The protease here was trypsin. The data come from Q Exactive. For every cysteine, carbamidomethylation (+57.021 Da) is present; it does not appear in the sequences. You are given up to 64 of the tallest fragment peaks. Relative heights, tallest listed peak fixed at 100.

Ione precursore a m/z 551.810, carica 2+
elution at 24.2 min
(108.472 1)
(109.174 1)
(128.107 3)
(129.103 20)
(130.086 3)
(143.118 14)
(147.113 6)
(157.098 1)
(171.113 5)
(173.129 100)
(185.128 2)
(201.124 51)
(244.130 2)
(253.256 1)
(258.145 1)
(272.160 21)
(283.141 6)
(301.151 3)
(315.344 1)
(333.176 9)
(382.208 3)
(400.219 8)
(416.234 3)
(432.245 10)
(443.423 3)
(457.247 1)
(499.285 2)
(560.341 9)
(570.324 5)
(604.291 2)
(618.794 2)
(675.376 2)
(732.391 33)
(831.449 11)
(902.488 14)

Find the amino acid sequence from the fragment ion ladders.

Precursor m/z 551.810 at 2+ works out to 1101.605 Da neutral mass.

Starting from water plus a proton (19.018), the y series reads from the C-terminus:
y1 147.113: +128.095 = K
y? 333.176: +186.063 = perhaps W, or A + D, or E + G (order unknown)
y? 432.245: +99.069 = V
y? 560.341: +128.096 = K
y? 675.376: +115.035 = D
y? 732.391: +57.015 = G
y? 831.449: +99.058 = V
y? 902.488: +71.039 = A
Gap between the last y ion and the whole peptide (MH+): 200.12 = perhaps L/I + S, or T + V (order unknown)

b ions read from the N-terminal end; the starting point is a proton (1.007):
b2 201.124: +200.117 = perhaps L/I + S, or T + V (order unknown)
b3 272.160: +71.036 = A

The steps fix [200.117]AVGDKV[186.063]K, where a mass stands for residues that they leave open.

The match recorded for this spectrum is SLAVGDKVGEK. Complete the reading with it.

- SL: calculated 200.116, observed 200.117
- GE: calculated 186.064, observed 186.063
The whole peptide comes to 1101.603 Da, against 1101.605 measured.

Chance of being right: 99%
Interpreted peaks: 147.113 [y(1)], 333.176 [y(3)], 432.245 [y(4)], 560.341 [y(5)], 675.376 [y(6)], 732.391 [y(7)], 831.449 [y(8)], 416.234 [y(8)²⁺], 902.488 [y(9)], 201.124 [b(2)], 272.160 [b(3)], 129.103 [y(1)-H2O], 130.086 [y(1)-NH3], 258.145 [y(2)-H2O], 499.285 [y(10)-H2O²⁺], 173.129 [a(2)], 143.118 [internal AV-CO], 157.098 [internal VG], 171.113 [internal AV], 185.128 [internal LA], 244.130 [internal DK], 301.151 [internal GDK], 400.219 [internal VGDK]